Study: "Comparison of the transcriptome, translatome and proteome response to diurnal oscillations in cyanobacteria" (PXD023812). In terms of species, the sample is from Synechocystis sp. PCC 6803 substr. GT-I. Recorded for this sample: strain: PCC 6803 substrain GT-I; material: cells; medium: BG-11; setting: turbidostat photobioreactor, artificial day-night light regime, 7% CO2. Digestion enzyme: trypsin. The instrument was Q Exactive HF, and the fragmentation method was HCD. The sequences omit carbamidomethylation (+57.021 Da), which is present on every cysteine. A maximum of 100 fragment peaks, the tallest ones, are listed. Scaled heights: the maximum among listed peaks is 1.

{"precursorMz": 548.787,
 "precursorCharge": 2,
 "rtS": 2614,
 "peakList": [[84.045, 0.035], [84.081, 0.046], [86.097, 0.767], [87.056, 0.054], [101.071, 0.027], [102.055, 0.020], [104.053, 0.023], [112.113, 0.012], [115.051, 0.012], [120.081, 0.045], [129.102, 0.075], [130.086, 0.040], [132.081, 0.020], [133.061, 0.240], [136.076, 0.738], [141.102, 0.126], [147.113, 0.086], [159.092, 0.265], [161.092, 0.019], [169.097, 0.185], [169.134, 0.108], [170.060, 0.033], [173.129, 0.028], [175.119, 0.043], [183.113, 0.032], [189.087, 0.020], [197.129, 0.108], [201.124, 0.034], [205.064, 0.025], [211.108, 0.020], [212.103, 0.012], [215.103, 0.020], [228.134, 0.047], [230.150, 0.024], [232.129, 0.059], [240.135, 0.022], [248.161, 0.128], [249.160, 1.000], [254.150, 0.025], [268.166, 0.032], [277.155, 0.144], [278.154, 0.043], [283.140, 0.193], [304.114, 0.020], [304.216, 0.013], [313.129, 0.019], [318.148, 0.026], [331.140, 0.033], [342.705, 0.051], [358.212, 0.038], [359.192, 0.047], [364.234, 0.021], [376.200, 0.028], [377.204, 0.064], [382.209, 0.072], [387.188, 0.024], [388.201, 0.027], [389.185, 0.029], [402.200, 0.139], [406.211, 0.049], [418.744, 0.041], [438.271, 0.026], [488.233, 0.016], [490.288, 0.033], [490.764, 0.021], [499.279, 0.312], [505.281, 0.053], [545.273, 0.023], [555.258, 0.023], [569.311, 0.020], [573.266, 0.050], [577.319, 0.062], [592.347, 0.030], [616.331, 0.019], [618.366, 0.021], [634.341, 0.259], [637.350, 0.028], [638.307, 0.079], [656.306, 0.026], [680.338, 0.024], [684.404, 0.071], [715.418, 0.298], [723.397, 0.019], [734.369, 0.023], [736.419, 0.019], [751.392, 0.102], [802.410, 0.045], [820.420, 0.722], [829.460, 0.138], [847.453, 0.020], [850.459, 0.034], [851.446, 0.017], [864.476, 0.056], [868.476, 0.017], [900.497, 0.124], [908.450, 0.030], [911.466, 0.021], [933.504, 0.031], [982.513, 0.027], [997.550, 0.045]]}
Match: YIWGSLETK
Confidence: secure, 99%
Chemical formula: C52H77N11O15
Calculated monoisotopic mass: 1095.5601 Da
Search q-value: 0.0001
Protein: ATP-dependent DNA helicase (uvrD, P73465)
Neutral mass: 1095.559 Da
Ion assignments: 249.160 = a2+, 86.097 = Imm-L/I, 136.076 = Imm-Y, 820.420 = y7+, 159.092 = Imm-W, 634.341 = y6+, 277.155 = b2+, 402.200 = y7-NH3++, 248.161 = y2+, 147.113 = y1+, 129.102 = y1-H2O+, 377.204 = y3+, 577.319 = y5+, 359.192 = y3-H2O+, 84.081 = Imm-K-NH3, 802.410 = y7-H2O+, 130.086 = y1-NH3+, 84.045 = Imm-E-H2O, 201.124 = internal SL, 490.288 = y4+, 331.140 = internal WGS, 183.113 = internal SL-H2O, 933.504 = y8+, 173.129 = internal SL-CO, 230.150 = y2-H2O+, 387.188 = internal GSLE, 102.055 = Imm-E, 313.129 = internal WGS-H2O, 616.331 = y6-H2O+